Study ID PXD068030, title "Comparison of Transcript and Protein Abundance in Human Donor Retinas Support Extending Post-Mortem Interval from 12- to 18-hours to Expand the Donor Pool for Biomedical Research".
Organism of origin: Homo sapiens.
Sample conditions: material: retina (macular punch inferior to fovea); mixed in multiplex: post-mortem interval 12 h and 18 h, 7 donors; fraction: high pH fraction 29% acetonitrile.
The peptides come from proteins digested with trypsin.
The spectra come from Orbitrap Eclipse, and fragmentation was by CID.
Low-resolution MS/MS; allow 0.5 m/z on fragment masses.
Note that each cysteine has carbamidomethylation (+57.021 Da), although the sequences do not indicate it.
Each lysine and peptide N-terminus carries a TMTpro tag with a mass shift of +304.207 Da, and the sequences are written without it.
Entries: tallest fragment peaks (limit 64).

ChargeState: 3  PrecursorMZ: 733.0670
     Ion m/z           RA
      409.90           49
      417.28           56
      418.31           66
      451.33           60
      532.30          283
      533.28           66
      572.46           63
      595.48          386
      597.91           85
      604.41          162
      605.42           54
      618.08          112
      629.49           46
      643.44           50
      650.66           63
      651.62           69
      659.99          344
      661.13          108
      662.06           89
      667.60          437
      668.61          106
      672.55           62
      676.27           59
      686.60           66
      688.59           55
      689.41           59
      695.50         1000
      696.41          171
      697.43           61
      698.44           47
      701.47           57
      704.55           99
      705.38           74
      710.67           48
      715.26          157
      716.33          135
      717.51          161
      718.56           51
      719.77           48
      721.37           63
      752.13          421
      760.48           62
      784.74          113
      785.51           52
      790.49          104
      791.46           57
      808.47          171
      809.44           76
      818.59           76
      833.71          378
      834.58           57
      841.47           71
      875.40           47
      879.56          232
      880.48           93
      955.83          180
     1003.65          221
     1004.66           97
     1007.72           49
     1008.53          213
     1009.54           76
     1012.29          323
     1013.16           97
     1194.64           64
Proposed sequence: SLVLTGQWEALYDEIR [firm]
Molecular formula: C94[13C]7H158N22[15N]2O30; Calculated mass: 2196.1751 Da; Precursor mass error: +1.8 ppm; Matched intensity: 63%; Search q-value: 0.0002; Protein match: Deoxyribose-phosphate aldolase (DERA, Q9Y315); Position in protein: 161-176; Organism: Homo sapiens
Annotation: 417.28 [y3+] | 532.30 [y4+] | 533.28 [y4+ iso1] | 595.48 [b8++] | 597.91 [y9++] | 604.41 [b3+] | 605.42 [b3+ iso1] | 659.99 [b9++] | 695.50 [b10++ or y5+] | 717.51 [b4+] | 718.56 [b4+ iso1] | 752.13 [b11++] | 790.49 [y6-H2O+] | 808.47 [y6+] | 809.44 [y6+ iso1] | 818.59 [b5+] | 833.71 [b12++] | 879.56 [y7+] | 880.48 [y7+ iso1] | 955.83 [b14++] | 1003.65 [b7+] | 1004.66 [b7+ iso1] | 1008.53 [y8+] | 1009.54 [y8+ iso1] | 1012.29 [b15++] | 1194.64 [y9+]